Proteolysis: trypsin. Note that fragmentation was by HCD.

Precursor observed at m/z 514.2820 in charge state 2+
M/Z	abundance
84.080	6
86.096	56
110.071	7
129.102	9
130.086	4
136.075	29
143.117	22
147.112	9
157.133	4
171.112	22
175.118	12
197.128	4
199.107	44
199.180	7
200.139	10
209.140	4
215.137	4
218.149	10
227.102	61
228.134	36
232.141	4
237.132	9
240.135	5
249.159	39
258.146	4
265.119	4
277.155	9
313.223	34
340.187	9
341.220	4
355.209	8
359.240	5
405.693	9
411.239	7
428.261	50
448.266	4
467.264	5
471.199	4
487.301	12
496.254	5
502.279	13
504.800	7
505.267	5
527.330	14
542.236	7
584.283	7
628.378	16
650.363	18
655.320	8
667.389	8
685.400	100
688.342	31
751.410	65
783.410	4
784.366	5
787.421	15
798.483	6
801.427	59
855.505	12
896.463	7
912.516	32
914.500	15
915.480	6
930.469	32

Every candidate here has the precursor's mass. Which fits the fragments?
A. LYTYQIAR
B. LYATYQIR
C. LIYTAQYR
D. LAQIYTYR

Answer: A

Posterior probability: 0.98
Peak labels: {"L/I immonium": 86.096, "Y immonium": 136.075, "y1+": 175.118, "a2+": 249.159, "b2+": 277.155, "y3+": 359.240, "y4+": 487.301, "y5+": 650.363, "y6+": 751.410, "y7-H2O+": 896.463}